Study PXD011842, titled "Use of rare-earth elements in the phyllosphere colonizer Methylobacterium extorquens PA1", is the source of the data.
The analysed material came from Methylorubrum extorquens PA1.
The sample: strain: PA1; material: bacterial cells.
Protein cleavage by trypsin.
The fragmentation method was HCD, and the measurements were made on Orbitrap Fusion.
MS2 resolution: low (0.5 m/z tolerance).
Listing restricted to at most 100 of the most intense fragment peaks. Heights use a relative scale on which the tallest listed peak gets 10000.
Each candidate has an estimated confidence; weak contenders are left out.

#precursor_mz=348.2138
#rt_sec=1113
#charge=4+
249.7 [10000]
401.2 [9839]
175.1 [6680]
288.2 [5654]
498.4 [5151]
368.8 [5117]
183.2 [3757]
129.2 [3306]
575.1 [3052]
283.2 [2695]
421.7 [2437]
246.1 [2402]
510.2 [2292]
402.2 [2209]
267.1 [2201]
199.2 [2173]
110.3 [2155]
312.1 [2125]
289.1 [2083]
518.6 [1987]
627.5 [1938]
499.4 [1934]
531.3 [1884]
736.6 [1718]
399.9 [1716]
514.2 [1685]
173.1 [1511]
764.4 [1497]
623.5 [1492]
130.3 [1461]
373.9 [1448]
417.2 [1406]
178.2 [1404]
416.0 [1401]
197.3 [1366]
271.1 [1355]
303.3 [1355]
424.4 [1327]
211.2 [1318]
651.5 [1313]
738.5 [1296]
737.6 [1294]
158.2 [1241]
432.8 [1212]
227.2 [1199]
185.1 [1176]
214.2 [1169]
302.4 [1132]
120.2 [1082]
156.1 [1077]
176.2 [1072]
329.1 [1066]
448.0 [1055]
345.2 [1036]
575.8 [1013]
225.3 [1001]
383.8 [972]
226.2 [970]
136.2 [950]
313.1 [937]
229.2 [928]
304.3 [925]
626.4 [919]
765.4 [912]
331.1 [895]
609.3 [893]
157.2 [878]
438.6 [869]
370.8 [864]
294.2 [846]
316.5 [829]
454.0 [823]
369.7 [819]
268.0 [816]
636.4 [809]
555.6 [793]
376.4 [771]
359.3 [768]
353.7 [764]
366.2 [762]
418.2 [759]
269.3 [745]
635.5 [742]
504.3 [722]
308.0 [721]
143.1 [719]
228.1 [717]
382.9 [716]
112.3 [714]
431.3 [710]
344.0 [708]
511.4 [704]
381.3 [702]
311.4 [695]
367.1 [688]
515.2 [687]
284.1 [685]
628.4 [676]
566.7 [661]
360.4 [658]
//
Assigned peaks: 175.1 [y1]; 214.2 [a2 or b5(3+)]; 249.7 [y4(2+)]; 288.2 [y2]; 401.2 [y3]; 402.2 [y3 M+1]; 454.0 [y7(2+)]; 498.4 [y4]; 499.4 [y4 M+1]; 518.6 [y8(2+)]; 575.1 [y9(2+)]; 635.5 [y5]
Likeliest peptide: KLIERDHPLIR (0.99)
Mods: none
Chemical formula: C62H108N20O16
Intensity explained: 31%
Cleavages seen: 8 of 10
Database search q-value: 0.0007
Organism: Methylorubrum extorquens